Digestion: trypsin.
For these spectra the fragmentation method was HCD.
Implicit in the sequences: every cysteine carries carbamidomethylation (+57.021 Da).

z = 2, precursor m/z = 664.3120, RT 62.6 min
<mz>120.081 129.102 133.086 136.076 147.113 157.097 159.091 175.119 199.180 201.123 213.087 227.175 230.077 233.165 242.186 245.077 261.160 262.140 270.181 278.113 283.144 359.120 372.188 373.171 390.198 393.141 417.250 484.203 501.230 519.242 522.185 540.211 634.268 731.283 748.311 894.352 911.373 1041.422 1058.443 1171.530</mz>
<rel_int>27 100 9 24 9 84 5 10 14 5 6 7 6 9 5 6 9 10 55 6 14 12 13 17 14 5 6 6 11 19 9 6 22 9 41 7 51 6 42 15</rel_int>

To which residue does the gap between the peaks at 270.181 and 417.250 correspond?
Peak-to-peak difference 147.069; matches phenylalanine (F), residue mass 147.068.

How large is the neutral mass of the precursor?
From (m/z − 1.00728) × 2 we get 1326.609 Da.

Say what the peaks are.
147.113 is y1, 262.140 is y2, 390.198 is y3, 519.242 is y4, 634.268 is y5, 748.311 is y6, 911.373 is y7, 1058.443 is y8, 1171.530 is y9, 157.097 is b1, 270.181 is b2, 417.250 is b3, 372.188 is y3-18, 373.171 is y3-17, 501.230 is y4-18, 731.283 is y6-17, 894.352 is y7-17, 1041.422 is y8-17, 129.102 is a1, 242.186 is a2, 230.077 is internal ND, 233.165 is internal LF-28, 245.077 is internal DE, 261.160 is internal LF, 278.113 is internal YN, 359.120 is internal NDE, 393.141 is internal YND, 522.185 is internal YNDE, 540.211 is internal FYND, 120.081 is imm F, 136.076 is imm Y

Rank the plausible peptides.
#1 [+43.0058]-ILFYNDEQDK: very high

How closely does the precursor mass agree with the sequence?
Theory gives m/z 664.3119; the error is then +0.2 ppm.

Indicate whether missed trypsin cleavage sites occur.
Missed cleavages: none.

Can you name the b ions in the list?
b1, b2 and b3.

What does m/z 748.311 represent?
m/z 748.311 is assigned as y6, that is, the last 6 residues (NDEQDK), charge 1+.